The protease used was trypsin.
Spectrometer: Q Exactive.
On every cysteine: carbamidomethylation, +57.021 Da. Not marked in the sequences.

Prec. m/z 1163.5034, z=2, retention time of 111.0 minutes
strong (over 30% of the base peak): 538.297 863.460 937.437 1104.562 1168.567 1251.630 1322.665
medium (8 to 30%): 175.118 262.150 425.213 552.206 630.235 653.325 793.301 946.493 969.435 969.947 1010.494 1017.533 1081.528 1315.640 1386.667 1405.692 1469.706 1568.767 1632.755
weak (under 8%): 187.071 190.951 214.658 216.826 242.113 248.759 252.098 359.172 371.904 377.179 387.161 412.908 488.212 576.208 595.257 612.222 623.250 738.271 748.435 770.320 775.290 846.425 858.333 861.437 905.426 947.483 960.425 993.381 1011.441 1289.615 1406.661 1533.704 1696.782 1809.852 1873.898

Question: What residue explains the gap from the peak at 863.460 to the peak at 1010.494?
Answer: The observed gap, 147.034, agrees with the residue mass of methionine (M) with oxidation, 147.035.

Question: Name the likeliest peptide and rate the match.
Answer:
1. GESDPGSYM(+15.99)AFSAM(+15.99)PLDIYSR (99%)

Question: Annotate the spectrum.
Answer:
175.118	y1
187.071	b2
242.113	int. PGS
262.150	y2
377.179	int. AFSA
425.213	y3
538.297	y4
612.222	b7-H2O
623.250	int. PGSYM(+15.99)A
630.235	b7
653.325	y5
775.290	b8-H2O
793.301	b8
846.425	y7-NH3
863.460	y7
937.437	y17-CH4SO^2+
946.493	y8-CH4SO
960.425	y17-H2O^2+
969.435	y17^2+
1010.494	y8
1017.533	y9-CH4SO
1081.528	y9
1104.562	y10-CH4SO
1168.567	y10
1251.630	y11-CH4SO
1315.640	y11
1322.665	y12-CH4SO
1386.667	y12
1469.706	y13-CH4SO
1533.704	y13
1696.782	y14

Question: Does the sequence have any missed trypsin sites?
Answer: The peptide contains none.

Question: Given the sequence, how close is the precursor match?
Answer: The deviation from the calculated m/z of 1163.5038 is -0.3 ppm.